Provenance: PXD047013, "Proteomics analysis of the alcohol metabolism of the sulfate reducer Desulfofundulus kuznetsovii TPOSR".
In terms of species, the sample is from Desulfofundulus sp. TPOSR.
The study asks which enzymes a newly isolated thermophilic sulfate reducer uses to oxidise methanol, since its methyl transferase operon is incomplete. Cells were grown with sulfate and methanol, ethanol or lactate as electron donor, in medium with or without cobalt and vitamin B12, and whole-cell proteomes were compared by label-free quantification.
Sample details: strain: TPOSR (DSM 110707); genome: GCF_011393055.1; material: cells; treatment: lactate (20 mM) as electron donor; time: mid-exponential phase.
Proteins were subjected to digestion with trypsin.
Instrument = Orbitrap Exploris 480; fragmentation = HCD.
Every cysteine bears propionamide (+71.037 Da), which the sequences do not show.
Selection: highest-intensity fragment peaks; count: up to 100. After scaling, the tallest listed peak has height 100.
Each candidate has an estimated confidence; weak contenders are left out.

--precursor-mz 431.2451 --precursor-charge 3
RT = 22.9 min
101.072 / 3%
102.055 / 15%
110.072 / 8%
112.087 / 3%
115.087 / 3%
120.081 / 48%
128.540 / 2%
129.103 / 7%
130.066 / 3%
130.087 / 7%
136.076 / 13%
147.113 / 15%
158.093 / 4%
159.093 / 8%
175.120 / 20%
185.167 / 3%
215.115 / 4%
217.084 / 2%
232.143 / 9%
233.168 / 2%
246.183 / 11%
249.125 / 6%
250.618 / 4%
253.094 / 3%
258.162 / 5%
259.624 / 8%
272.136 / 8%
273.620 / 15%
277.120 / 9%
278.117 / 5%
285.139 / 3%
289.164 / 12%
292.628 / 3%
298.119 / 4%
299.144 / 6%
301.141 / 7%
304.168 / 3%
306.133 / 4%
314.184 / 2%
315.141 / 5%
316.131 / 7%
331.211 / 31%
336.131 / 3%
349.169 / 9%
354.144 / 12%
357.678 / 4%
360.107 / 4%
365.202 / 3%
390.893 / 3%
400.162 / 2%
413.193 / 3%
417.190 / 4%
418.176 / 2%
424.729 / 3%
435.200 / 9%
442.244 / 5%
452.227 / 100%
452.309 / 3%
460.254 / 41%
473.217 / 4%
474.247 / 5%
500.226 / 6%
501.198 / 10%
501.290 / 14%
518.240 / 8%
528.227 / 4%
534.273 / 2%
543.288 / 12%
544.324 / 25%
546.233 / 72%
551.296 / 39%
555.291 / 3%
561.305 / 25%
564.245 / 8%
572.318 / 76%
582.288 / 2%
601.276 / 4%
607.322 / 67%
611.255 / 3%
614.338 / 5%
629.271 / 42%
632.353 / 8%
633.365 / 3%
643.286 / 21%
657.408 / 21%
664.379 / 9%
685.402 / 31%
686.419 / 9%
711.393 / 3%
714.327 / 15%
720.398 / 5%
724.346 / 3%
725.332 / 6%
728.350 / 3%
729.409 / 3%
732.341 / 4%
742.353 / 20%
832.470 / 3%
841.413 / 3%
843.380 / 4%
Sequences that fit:
- RVTSGAIFEVGR | confident
Molecular formula: C56H94N18O17
Precursor error: +7.0 ppm
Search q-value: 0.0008
Protein: Phenylalanine--tRNA ligase beta subunit (pheT, A0A1M6F6K9)
Protein positions: 576-587
Observed mass: 1290.713 Da
Peak annotations: b6 (572.318) | y5 (607.322) | imm F (120.081) | y4 (460.254) | y3 (331.211) | b7 (685.402) | a6 (544.324) | a7 (657.408) | y1 (175.120) | imm E (102.055) | y2 (232.143) | y6 (720.398) | y4-H2O (442.244) | y2-NH3 (215.115) | y1-NH3 (158.093) | y5 2+ (304.168) | b8 (832.470) | b6-NH3 (555.291) | imm R-NH3 (112.087) | y3-NH3 (314.184)